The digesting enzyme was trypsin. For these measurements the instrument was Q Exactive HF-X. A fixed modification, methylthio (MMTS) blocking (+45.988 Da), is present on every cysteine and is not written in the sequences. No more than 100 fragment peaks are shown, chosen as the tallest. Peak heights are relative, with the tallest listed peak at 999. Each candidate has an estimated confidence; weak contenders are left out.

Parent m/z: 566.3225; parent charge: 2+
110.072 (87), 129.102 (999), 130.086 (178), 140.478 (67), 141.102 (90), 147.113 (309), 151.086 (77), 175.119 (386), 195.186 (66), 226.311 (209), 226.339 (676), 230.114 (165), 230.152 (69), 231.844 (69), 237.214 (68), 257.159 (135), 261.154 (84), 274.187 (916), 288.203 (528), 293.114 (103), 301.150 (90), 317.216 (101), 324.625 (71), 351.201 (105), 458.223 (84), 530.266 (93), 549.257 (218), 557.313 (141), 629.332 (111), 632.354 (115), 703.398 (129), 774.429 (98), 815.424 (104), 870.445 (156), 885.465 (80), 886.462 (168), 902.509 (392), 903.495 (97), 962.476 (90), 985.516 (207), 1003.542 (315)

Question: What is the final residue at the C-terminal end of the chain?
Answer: Lysine, written K.

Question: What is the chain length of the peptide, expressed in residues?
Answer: It contains 11 residues.

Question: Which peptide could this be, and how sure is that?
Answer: {"KTQAASVEAVK": "99%"}

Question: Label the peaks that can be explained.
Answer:
m/z 129.10: y1-H2O
m/z 130.09: y1-NH3
m/z 147.11: y1
m/z 230.11: int(AAS)
m/z 230.15: b2
m/z 301.15: int(TQA)
m/z 317.22: y3
m/z 557.31: precursor-H2O++
m/z 632.35: y6
m/z 703.40: y7
m/z 774.43: y8
m/z 815.42: b8
m/z 885.47: y9-NH3
m/z 886.46: b9
m/z 902.51: y9
m/z 985.52: b10
m/z 1003.54: y10

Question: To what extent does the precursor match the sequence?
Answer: Referenced to the computed m/z of 566.3220, the error is +0.8 ppm.